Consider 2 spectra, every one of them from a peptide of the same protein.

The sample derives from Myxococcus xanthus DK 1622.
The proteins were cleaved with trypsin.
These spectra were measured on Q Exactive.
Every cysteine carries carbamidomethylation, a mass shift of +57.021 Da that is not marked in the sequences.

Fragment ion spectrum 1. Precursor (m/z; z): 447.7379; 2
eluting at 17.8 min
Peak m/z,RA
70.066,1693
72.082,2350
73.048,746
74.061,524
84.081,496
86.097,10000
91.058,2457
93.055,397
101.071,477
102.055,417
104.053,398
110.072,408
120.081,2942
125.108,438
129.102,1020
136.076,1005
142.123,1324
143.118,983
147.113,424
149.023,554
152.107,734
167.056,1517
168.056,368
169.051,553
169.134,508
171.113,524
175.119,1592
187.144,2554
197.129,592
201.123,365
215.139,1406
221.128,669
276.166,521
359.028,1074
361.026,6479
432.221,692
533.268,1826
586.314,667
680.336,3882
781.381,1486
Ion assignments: y1 = 175.119, y3 = 432.221, y4 = 533.268, y5 = 680.336, y6 = 781.381, b2 = 215.139, b2-H2O = 197.129, a2 = 187.144, immonium T = 74.061, immonium L/I = 86.097, immonium Q = 101.071, immonium E = 102.055, immonium F = 120.081
Assignment: LTFTQER
Probability correct: 99%
Lower-ranked matches: none close

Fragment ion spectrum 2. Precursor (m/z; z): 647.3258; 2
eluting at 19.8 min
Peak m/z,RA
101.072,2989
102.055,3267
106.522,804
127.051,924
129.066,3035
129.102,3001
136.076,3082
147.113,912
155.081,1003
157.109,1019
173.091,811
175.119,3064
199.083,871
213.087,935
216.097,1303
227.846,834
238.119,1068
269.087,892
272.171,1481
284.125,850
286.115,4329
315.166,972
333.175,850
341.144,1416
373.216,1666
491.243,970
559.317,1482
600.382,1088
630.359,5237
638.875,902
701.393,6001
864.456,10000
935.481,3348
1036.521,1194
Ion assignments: y1 = 175.119, y2 = 272.171, y3 = 373.216, y5 = 559.317, y6 = 630.359, y7 = 701.393, y8 = 864.456, y9 = 935.481, y10 = 1036.521, b2 = 129.066, y1-H2O = 157.109, b4-H2O = 341.144, a2 = 101.072, TA-H2O internal = 155.081, TA internal = 173.091, immonium E = 102.055, immonium Y = 136.076
Assignment: GAETAYAASVTPR
Probability correct: 99%
Lower-ranked matches: none close

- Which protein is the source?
  Aminopeptidase (MXAN_1197, Q1DD17).

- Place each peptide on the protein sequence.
  GAETAYAASVTPR (258-270), LTFTQER (503-509).

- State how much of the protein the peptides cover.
  2% of the sequence (20 out of 901 residues).